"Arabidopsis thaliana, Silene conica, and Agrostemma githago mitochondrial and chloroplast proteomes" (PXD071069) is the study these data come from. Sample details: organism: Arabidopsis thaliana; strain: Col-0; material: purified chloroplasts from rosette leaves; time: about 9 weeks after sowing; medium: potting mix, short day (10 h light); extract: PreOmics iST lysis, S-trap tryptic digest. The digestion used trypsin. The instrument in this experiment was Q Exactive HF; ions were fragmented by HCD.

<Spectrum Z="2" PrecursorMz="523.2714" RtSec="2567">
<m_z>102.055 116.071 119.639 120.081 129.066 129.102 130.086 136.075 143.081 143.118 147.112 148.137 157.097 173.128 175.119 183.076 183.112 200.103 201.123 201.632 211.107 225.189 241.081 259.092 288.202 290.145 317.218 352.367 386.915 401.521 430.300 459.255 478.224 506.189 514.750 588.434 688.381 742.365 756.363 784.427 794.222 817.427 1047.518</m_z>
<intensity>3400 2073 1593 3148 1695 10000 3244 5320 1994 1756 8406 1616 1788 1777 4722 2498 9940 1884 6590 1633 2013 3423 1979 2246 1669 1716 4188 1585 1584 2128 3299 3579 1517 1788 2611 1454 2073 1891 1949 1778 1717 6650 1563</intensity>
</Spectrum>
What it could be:
* EVEEEIGIK (90%)
Molecular formula: C45H76N10O18
Precursor error: -5.4 ppm
Bond coverage: 5 of 8
Residues whose order the peaks leave open: E1-V2, G7-I8
Peaks accounted for:
147.11  y1
317.22  y3
430.30  y4
688.38  y6
817.43  y7
129.10  y1-H2O
130.09  y1-NH3
211.11  b2-H2O
102.06  a1
201.12  a2